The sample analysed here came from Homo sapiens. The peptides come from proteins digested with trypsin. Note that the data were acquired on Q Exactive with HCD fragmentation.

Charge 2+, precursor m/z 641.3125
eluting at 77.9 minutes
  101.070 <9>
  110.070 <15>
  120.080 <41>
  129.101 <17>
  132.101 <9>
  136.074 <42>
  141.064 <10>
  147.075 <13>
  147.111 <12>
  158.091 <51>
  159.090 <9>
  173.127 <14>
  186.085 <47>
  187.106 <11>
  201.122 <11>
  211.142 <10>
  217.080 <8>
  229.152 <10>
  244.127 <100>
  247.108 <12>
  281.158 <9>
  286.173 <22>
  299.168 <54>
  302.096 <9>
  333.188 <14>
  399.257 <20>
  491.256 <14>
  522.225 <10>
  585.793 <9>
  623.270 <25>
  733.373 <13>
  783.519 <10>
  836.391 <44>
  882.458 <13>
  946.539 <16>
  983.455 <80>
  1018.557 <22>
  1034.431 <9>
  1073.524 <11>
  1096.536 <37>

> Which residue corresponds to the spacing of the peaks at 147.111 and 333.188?
That is a gap of 186.077, so it matches tryptophan (W) (residue mass 186.079).

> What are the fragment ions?
imm. F = 120.08, y1-18 = 129.10, y1 = 147.11, a2 = 158.09, imm. W = 159.09, b2 = 186.09, internal ES = 217.08, b3-18 = 281.16, b3 = 299.17, y2 = 333.19, y4 = 491.26, y6 = 733.37, y7 = 836.39, y8 = 983.46, y9 = 1096.54

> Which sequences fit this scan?
NALFCLESAWK (0.99)

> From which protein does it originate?
Alpha-2-macroglobulin (A2M, P01023), residues 1123 to 1133.

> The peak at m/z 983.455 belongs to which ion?
You are looking at y8 at m/z 983.455, which corresponds to the last 8 residues (FCLESAWK), charge 1+.

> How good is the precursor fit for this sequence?
Computed m/z 641.3184, giving -9.3 ppm error.

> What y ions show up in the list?
y1, y2, y4, y6, y7, y8 and y9.